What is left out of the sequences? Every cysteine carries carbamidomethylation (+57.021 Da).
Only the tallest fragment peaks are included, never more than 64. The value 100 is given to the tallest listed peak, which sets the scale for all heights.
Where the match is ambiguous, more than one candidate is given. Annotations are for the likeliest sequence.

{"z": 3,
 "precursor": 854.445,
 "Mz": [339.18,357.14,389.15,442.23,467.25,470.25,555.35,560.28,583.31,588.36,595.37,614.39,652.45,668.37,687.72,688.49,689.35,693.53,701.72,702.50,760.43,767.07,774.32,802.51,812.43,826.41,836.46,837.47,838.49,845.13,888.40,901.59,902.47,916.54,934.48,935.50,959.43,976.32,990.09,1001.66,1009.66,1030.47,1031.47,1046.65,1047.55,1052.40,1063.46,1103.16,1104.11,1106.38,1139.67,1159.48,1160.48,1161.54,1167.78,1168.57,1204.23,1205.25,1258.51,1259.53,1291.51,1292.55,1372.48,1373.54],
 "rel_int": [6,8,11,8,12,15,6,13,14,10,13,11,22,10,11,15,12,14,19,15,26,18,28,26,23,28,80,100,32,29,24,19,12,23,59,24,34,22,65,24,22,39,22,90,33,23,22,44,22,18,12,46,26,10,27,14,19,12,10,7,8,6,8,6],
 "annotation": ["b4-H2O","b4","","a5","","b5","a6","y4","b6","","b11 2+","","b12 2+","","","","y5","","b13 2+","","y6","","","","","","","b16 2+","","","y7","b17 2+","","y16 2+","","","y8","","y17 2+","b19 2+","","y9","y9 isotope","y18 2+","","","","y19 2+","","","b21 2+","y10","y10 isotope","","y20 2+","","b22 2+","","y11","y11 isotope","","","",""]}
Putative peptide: GAVEIIFK(+8)GHENVEAAQAEYIEK(+8)
Certainty: 99%
Elemental formula: C102[13C]12H177N25[15N]4O37
Calculated monoisotopic mass: 2560.3144 Da
Backbone bonds with an ion: 16 of 22
From protein: Propionyl-CoA carboxylase beta chain, mitochondrial (PCCB, P05166)
Position in protein: 467-489
Species: Homo sapiens
Neutral mass: 2560.313 Da
Order not shown by the fragments: G1-V3, K8-E11, Y20-I21

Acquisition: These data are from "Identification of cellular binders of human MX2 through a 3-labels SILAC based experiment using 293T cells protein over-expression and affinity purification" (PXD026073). Taxonomy: Homo sapiens. SILAC-labelled 293T cells transfected with tagged constructs; streptavidin affinity purification; pooled samples on SDS-PAGE, in-gel trypsin digestion; nanoLC C18 reversed phase, Orbitrap Velos Pro, data-dependent Top20 CID. Conditions of this sample: strain: 293T; material: cell lysate; extract: streptavidin affinity purification. The proteins had been digested by trypsin. Measured on LTQ Orbitrap Velos. Fragment masses are of low resolution, good to about 0.5 m/z.